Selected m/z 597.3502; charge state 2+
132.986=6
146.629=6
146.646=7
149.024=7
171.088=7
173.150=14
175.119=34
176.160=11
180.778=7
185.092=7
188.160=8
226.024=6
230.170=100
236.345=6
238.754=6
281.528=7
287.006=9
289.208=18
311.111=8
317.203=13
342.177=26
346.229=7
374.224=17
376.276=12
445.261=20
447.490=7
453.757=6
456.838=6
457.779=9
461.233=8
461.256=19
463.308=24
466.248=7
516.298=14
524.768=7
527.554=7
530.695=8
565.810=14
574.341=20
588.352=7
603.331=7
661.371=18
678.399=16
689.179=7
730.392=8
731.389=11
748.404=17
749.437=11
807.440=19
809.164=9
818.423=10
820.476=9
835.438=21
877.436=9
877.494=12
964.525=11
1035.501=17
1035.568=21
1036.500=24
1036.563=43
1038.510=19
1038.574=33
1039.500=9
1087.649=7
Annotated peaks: y1 at 376.276, y2 at 463.308, y4 at 678.399, y5 at 749.437, y6 at 820.476, y7 at 877.494, b1 at 317.203, b2 at 374.224, b3 at 445.261, b4 at 516.298, b5 at 603.331, b6 at 731.389, b7 at 818.423, y3-NH3 at 574.341, y4-NH3 at 661.371, a1 at 289.208, a2 at 346.229, tag ion at 230.170
Best match: (tmt)-SGAASQSK(tmt)
P(correct): 99%
Modifications: a TMT 6/10/11-plex tag on the N-terminus and a TMT 6/10/11-plex tag on K8
Precursor mass error: +3.4 ppm
Matched intensity: 38%
Backbone bonds with an ion: 7 of 7
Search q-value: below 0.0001
Precursor neutral mass: 1192.686 Da
Order not shown by the fragments: none

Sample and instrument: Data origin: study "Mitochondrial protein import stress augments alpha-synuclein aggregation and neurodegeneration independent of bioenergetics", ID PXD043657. The sample was obtained from Mus musculus. Conditions of this sample: material: spinal cord, Triton X-100 insoluble fraction; extract: 0.5% Triton X-100 insoluble fraction. Digestion of the proteins employed trypsin. Which instrument? Orbitrap Fusion Lumos.